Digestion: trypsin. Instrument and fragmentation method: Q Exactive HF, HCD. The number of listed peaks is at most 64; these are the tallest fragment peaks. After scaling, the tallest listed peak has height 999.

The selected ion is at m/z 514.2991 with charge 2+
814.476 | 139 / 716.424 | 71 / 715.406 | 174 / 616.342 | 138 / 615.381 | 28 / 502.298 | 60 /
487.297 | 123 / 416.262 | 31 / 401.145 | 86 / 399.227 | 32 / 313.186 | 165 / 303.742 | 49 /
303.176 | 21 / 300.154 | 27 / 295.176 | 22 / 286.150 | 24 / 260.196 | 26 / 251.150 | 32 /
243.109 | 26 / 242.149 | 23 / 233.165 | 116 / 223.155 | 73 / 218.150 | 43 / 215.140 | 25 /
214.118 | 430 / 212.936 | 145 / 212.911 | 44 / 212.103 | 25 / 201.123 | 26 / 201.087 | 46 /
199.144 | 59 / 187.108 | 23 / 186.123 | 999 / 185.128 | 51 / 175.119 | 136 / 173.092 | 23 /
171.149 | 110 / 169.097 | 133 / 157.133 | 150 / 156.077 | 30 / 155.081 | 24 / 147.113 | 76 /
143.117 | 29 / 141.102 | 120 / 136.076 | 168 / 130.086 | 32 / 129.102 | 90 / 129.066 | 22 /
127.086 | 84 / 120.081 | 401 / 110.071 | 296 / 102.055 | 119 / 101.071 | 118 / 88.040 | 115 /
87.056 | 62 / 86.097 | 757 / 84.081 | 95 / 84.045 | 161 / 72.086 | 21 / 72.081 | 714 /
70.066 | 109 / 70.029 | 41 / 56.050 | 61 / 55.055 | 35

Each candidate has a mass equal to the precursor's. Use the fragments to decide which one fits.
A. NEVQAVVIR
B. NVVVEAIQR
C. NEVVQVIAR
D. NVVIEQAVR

Answer: B

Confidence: 99%
Assigned peaks:
- y1, 175.119
- y2, 303.176
- y3, 416.262
- y4, 487.297
- y5, 616.342
- y6, 715.406
- y7, 814.476
- b2, 214.118
- b3, 313.186
- y2-NH3, 286.150
- y7-NH3++, 399.227
- b3-H2O, 295.176
- a1, 87.056
- a2, 186.123
- int AI-CO, 157.133
- int VV-CO, 171.149
- int EA-CO, 173.092
- int AI, 185.128
- int VV, 199.144
- int EA, 201.087
- int IQ, 242.149
- int VEA, 300.154
- imm V, 72.081
- imm E-H2O, 84.045
- imm L/I, 86.097
- imm Q, 101.071
- imm E, 102.055